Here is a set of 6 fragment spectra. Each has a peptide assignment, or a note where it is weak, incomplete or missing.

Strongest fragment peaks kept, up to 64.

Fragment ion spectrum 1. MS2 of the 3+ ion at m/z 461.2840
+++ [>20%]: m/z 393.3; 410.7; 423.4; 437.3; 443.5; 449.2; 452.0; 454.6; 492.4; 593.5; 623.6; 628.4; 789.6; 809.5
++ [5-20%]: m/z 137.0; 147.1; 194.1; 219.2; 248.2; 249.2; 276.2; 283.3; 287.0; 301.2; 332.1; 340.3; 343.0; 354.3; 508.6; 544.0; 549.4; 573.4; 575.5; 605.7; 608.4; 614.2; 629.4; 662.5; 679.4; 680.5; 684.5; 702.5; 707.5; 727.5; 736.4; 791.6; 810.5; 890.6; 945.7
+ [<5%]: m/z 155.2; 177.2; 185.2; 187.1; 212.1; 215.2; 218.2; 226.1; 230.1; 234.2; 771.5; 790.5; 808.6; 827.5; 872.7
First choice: R(+10.01)LLVTSEK(+8.01)PGAGK(+8.01) - 99%
Modifications: a heavy SILAC label on R1, a heavy SILAC label on K8 and a heavy SILAC label on K13 | From protein: non-specific protein-tyrosine kinase (capB, A0A0H3K5M2) | Precursor neutral mass: 1380.830 Da
Ions assigned: 155.2 y1+, 212.1 y2+, 283.3 y3+, 340.3 y4+, 437.3 y5+, 219.2 y5++, 573.4 y6+, 702.5 y7+, 789.6 y8+, 890.6 y9+, 608.4 y12++, 393.3 b3+, 492.4 b4+, 593.5 b5+, 680.5 b6+, 809.5 b7+, 945.7 b8+, 614.2 b12++, 684.5 y7-H2O+, 575.5 b5-H2O+, 662.5 b6-H2O+, 791.6 b7-H2O+, 790.5 y8+ M+1, 810.5 b7+ M+1

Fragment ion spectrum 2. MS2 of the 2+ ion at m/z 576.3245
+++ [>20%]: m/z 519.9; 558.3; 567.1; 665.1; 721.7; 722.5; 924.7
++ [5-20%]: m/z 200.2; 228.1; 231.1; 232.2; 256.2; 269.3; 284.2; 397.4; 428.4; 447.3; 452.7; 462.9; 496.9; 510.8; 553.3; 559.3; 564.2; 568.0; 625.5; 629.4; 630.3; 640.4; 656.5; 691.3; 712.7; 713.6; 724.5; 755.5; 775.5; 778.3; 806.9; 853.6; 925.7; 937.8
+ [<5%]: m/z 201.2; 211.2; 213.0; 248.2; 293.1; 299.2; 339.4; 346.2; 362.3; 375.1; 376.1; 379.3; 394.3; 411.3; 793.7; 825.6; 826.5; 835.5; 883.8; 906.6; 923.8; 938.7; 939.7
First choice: NLAEVLDKHL - 99%
Modifications: none | Precursor neutral mass: 1150.634 Da | Cleavage: one end was not made by the enzyme
Ions assigned: 269.3 y2+, 397.4 y3+, 625.5 y5+, 724.5 y6+, 853.6 y7+, 924.7 y8+, 462.9 y8++, 228.1 b2+, 299.2 b3+, 428.4 b4+, 640.4 b6+, 755.5 b7+, 379.3 y3-H2O+, 835.5 y7-H2O+, 906.6 y8-H2O+, 211.2 b2-NH3+, 411.3 b4-NH3+, 200.2 a2+, 567.1 parent-H2O++, 925.7 y8+ M+1

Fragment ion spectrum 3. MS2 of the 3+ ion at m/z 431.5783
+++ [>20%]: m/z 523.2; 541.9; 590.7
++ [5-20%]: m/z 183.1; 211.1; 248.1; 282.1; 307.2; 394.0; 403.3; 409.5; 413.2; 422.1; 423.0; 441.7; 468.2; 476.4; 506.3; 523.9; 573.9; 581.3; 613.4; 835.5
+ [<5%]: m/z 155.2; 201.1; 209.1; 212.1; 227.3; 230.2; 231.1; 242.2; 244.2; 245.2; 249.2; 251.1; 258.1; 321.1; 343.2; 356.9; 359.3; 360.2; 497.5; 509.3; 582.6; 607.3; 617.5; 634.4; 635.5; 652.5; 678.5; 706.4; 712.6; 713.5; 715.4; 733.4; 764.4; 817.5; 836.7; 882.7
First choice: (+26.02)-IAAEGLVHVETK - 85%
Modifications: an acetaldehyde adduct on the N-terminus | From protein: Elongation factor Ts (tsf, A6QGF7) | Precursor neutral mass: 1291.713 Da
Ions assigned: 248.1 y2+, 476.4 y4+, 613.4 y5+, 307.2 y5++, 712.6 y6+, 356.9 y6++, 413.2 y7++, 882.7 y8+, 441.7 y8++, 506.3 y9++, 541.9 y10++, 211.1 b2+, 282.1 b3+, 468.2 b5+, 581.3 b6+, 817.5 b8+, 409.5 b8++, 523.2 b10++, 573.9 b11++, 230.2 y2-H2O+, 360.2 y3-NH3+, 183.1 a2+, 713.5 y6+ M+1

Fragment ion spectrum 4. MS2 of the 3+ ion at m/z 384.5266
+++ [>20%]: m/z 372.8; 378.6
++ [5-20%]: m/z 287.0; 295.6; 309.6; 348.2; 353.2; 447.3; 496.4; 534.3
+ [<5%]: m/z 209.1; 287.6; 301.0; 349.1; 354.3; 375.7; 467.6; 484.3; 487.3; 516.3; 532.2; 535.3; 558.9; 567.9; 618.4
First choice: C(+57.02)GR(+10.01)PHSVYR(+10.01) - 99%
Modifications: carbamidomethylation on C1, a heavy SILAC label on R3 and a heavy SILAC label on R9 | From protein: Small ribosomal subunit protein uS14B (rpsZ, A6QJ79) | Precursor neutral mass: 1150.558 Da
Ions assigned: 348.2 y2+, 447.3 y3+, 534.3 y4+, 496.4 y8++, 618.4 b5+, 309.6 b5++, 353.2 b6++, 516.3 y4-H2O+, 378.6 parent-H2O+++, 535.3 y4+ M+1

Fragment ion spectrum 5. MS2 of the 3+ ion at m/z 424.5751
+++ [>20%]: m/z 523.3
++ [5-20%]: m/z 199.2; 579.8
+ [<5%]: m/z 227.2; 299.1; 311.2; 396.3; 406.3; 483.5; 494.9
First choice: LLGYIDEFR(+10.01)K(+8.01) - 90%
Modifications: a heavy SILAC label on R9 and a heavy SILAC label on K10 | From protein: Threonylcarbamoyladenosine tRNA methylthiotransferase MtaB (NWMN_1479, A0A0H3K8E8) | Precursor neutral mass: 1270.703 Da
Ions assigned: 523.3 y8++, 579.8 y9++, 227.2 b2+, 199.2 a2+

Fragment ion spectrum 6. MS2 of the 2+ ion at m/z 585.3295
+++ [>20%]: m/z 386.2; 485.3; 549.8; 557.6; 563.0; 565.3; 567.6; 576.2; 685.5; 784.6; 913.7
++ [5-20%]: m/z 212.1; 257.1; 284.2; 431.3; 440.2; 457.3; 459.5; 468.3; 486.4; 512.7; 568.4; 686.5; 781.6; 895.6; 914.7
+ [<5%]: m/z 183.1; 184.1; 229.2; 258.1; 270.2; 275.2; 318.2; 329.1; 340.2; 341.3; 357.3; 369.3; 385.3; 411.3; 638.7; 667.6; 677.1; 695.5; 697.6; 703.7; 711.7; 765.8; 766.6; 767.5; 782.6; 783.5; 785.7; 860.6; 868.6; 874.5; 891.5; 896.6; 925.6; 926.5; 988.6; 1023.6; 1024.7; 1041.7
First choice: (+57.02)-AQEVPEAIKK - 45%
Precursor neutral mass: 1168.644 Da
Ions assigned: 275.2 y2+, 459.5 y4+, 685.5 y6+, 784.6 y7+, 913.7 y8+, 1041.7 y9+, 257.1 b2+, 386.2 b3+, 485.3 b4+, 895.6 b8+, 667.6 y6-H2O+, 766.6 y7-H2O+, 1024.7 y9-NH3+, 369.3 b3-NH3+, 468.3 b4-NH3+, 565.3 b5-NH3+, 457.3 a4+, 512.7 y9-H2O++ or b9++, 576.2 parent-H2O++, 486.4 b4+ M+1, 686.5 y6+ M+1, 785.7 y7+ M+1, 914.7 y8+ M+1

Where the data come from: Species: Staphylococcus aureus subsp. aureus str. Newman. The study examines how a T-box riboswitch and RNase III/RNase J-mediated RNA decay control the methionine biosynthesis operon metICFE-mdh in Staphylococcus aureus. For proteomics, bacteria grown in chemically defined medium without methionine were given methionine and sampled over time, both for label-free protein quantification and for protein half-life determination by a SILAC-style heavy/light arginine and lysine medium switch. Digestion: trypsin. Fragment m/z values are accurate only to about 0.5.